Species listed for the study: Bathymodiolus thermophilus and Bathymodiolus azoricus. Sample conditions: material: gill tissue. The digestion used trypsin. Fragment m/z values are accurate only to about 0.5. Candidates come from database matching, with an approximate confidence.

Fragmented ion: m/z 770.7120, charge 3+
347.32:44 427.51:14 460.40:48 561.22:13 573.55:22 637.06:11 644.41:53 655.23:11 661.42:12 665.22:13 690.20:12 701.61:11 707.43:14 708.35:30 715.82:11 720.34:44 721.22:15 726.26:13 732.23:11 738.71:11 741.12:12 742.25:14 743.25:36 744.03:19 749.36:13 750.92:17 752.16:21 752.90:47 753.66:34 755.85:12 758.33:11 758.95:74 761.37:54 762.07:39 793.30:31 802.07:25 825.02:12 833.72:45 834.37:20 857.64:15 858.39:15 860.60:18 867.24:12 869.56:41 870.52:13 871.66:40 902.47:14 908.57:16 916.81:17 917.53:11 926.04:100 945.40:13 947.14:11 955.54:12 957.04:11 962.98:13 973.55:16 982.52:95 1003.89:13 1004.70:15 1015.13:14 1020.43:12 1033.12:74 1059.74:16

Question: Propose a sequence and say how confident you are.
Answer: EYQSAEGDTGSTNVQVALLTAR (firm)

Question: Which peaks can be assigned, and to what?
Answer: y3 = 347.32; y4 = 460.40; y5 = 573.55; y12++ = 637.06; y6 = 644.41; b6 = 708.35; b14++ = 720.34; y16++ = 802.07; b17-H2O++ = 860.60; b17++ = 869.56; y8 = 871.66; b18++ = 926.04; b19++ = 982.52; b20++ = 1033.12; b21-H2O++ = 1059.74

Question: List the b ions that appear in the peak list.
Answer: b6, b14, b17, b18, b19 and b20.

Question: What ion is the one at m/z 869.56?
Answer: Ion: b17++. m/z: 869.56. Corresponds to the first 17 residues (EYQSAEGDTGSTNVQVA), charge 2+.

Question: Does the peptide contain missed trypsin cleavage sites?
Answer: No.